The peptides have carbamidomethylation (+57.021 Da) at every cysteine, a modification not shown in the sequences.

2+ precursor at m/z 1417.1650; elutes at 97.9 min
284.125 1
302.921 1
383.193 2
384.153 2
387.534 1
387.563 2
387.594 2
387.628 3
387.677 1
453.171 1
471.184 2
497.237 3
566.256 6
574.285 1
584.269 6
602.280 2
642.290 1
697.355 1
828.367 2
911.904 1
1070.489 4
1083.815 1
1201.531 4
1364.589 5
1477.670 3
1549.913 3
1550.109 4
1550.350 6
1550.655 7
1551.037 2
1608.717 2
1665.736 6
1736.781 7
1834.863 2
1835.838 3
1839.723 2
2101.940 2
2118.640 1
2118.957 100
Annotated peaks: y7 828.367; y9 1070.489; y10 1201.531; y11 1364.589; y12 1477.670; y13 1608.717; y14 1665.736; y15 1736.781; y16 1835.838; y19 2118.957; b7 602.280; y19-NH3 2101.940; b7-H2O 584.269; b8-H2O 697.355; a7 574.285; int(PGE) 284.125; int(PGEV) 383.193
Matches:
1. EGGLSSAIPGEVAGMLYMLENYGTMSR: 90%
Modified residues: none | Molecular formula: C121H193N31O41S3 | Theoretical neutral mass: 2832.3132 Da | Mass error: +0.8 ppm | Bond coverage: 11 of 26

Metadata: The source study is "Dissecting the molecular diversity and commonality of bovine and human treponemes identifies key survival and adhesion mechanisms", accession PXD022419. Protease: trypsin. Acquisition was done on Q Exactive.